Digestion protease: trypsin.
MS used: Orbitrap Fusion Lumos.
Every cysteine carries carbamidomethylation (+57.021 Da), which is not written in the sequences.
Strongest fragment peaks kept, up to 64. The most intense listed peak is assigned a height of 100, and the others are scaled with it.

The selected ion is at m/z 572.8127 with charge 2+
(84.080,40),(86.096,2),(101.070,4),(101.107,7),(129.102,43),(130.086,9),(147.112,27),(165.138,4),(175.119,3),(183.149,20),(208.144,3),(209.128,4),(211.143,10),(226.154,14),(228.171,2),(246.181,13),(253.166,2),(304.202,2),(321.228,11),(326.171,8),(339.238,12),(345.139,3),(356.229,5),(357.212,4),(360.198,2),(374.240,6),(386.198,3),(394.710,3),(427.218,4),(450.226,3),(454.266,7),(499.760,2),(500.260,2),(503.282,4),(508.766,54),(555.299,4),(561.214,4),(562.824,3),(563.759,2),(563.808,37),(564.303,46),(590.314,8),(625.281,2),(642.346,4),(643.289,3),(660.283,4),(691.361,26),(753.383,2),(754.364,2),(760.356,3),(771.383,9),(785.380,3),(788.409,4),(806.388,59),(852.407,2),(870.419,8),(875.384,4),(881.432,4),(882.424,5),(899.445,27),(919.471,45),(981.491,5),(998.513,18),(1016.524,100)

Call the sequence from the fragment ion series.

The precursor is at m/z 572.8127, its charge is 2+, and its neutral mass is 1143.611 Da.

y series, reading in from the C-terminus, initial value water plus a proton (19.018):
y1 147.112: +128.094 = K
y2 246.181: +99.069 = V
y3 374.240: +128.059 = Q
y4 503.282: +129.042 = E
y5 590.314: +87.032 = S
y6 691.361: +101.047 = T
y7 806.388: +115.027 = D
y8 919.471: +113.083 = L/I
y9 1016.524: +97.053 = P
Whole peptide (MH+) minus the last y ion: 128.09 = K

The b-ion series, read from the N-terminus, with a start of 1.007 (one proton):
b2 226.154: +225.147 = perhaps K + P (order unknown)
b3 339.238: +113.084 = L/I
b4 454.266: +115.028 = D
b6 642.346: +188.080 = perhaps G + M, or S + T (order unknown)
b7 771.383: +129.037 = E
b8 899.445: +128.062 = Q
b9 998.513: +99.068 = V
From the last b ion up to MH+ less water: 128.09 = K

KPIDTSEQVK matches; calculated mass 1143.614 Da. Note that the steps do not separate L from I.

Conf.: almost certain
Ion assignments: 84.08 immonium K-17; 86.10 immonium L/I; 101.07 immonium Q; 101.11 a1; 129.10 y1-18; 130.09 y1-17; 147.11 y1; 183.15 internal-PI-28; 208.14 b2-18; 209.13 b2-17; 211.14 internal-PI; 226.15 b2; 228.17 y2-18; 246.18 y2; 321.23 b3-18; 326.17 internal-PID; 339.24 b3; 345.14 internal-SEQ; 356.23 y3-18; 357.21 y3-17; 374.24 y3; 386.20 b7^2+; 427.22 internal-PIDT; 450.23 b8^2+; 454.27 b4; 499.76 b9^2+; 500.26 b9^2+ iso1; 503.28 y4; 508.77 y9^2+; 563.81 precursor-18^2+; 564.30 precursor-17^2+; 590.31 y5; 642.35 b6; 643.29 internal-PIDTSE; 691.36 y6; 753.38 b7-18; 754.36 b7-17; 771.38 b7; 806.39 y7; 881.43 b8-18; 882.42 b8-17; 899.45 b8; 919.47 y8; 981.49 b9-17; 998.51 b9; 1016.52 y9
Probable co-eluting peptide: LRDAEAENAR, charge 2, m/z 572.79; its peaks: 175.12 y1; 360.20 y3; 760.36 y7; 785.38 b7; 875.38 y8